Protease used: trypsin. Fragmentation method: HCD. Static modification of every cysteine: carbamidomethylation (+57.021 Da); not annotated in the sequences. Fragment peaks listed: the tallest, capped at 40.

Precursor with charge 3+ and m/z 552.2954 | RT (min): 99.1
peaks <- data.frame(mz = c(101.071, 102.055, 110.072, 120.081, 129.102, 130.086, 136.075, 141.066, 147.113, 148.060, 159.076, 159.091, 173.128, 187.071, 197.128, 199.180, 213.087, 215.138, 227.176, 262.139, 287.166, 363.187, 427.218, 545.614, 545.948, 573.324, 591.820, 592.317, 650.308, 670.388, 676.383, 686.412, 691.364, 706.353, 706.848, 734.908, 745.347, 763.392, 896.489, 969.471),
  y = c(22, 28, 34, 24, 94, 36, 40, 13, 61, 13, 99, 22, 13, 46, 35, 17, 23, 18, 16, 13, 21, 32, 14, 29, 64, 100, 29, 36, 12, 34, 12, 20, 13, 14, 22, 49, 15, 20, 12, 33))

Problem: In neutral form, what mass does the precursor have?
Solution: 1653.864 Da, obtained as 3 × (m/z − 1.00728).

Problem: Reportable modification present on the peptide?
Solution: Negative.

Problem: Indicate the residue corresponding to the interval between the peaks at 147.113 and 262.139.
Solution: A difference of 115.026 is observed; it matches aspartate (D), residue mass 115.027.

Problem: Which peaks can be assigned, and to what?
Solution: 101.07 imm(Q), 102.06 imm(E), 129.10 y1-H2O, 130.09 y1-NH3, 147.11 y1, 159.08 a2, 187.07 b2, 197.13 int(LT-H2O), 215.14 int(LT), 262.14 y2, 287.17 y5 2+, 363.19 y3, 427.22 int(PLTD), 573.32 y5, 670.39 y12 2+, 686.41 y6, 734.91 y13 2+, 969.47 b9

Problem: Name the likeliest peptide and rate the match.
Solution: DAEARINAQLPLTDK 0.99

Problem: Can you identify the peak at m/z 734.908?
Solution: Identity of m/z 734.908: y13 2+ - the last 13 residues (EARINAQLPLTDK), charge 2+.

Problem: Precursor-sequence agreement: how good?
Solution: That is an error of -2.6 ppm, since the calculated m/z is 552.2968.

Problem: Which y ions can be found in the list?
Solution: y1, y2, y3, y5, y6, y12 and y13.